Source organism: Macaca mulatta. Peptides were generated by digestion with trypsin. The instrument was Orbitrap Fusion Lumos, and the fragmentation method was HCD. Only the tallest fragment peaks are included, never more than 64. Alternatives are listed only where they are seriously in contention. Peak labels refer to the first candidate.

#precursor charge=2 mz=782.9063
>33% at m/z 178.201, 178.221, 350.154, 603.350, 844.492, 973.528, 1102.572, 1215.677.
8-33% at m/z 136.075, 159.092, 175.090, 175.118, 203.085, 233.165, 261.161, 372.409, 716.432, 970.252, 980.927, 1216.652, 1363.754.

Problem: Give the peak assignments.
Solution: {"175.118": "y1", "603.350": "y5", "716.432": "y6", "844.492": "y7", "973.528": "y8", "1102.572": "y9", "1215.677": "y10", "203.085": "b2", "350.154": "b3", "175.090": "a2", "233.165": "internal FI-CO", "261.161": "internal FI"}

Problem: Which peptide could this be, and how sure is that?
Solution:
#1 AMFIEEQLSLLDR (0.99)